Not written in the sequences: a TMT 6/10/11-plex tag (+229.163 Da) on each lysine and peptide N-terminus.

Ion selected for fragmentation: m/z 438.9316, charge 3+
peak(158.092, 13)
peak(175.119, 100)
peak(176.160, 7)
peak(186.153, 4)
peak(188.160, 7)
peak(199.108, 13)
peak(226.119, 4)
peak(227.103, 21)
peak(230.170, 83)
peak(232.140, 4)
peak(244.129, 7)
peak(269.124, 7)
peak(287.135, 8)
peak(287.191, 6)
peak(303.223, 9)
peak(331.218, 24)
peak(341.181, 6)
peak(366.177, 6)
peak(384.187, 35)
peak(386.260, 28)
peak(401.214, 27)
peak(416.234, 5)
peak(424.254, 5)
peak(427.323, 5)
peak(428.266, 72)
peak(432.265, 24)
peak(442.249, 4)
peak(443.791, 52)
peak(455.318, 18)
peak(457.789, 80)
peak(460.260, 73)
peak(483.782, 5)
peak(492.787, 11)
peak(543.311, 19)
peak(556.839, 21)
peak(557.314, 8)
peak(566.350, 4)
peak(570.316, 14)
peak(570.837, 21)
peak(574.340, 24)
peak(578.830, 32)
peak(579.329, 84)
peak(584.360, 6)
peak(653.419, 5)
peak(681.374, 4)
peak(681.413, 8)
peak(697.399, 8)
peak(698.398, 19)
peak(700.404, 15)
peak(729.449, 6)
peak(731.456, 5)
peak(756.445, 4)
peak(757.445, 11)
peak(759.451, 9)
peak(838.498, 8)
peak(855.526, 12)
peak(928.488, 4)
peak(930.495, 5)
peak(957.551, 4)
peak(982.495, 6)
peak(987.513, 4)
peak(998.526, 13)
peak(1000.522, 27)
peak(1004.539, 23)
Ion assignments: 158.092 y1-NH3, 175.119 y1, 199.108 int(EP-CO), 227.103 int(EP), 230.170 tag ion, 287.135 y2-NH3, 303.223 a1, 331.218 b1, 384.187 y3-NH3, 401.214 y3, 427.323 int(PK-CO), 428.266 y5(2+), 432.265 a2, 442.249 b2-H2O, 455.318 int(PK), 457.789 b4(2+), 460.260 b2, 483.782 y6-H2O(2+), 492.787 y6(2+), 557.314 b3, 566.350 int(EPK-H2O), 570.837 b6(2+), 584.360 int(EPK), 681.413 int(EPKP), 838.498 y5-NH3, 855.526 y5
Ranked matches:
#1 TEPKPER, 0.98
Modifications: only the fixed ones
Calculated monoisotopic mass: 1313.7709 Da
Precursor error: +1.6 ppm
Share of listed intensity explained: 57%
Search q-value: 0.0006
Source protein: MICOS complex subunit (Mic26-27, Q9VEY5)
Protein's organism: Drosophila melanogaster
Stretches of unproven order: P5-E6

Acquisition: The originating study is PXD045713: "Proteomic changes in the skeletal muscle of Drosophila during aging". Species sampled: Drosophila melanogaster. The sample: run type: fraction series; strain: w1118; material: thorax (skeletal muscle), male; mixed conditions: age 1 week and 8 weeks; fraction: 9. For digestion, trypsin was used. Run on Orbitrap Fusion, fragmented with HCD.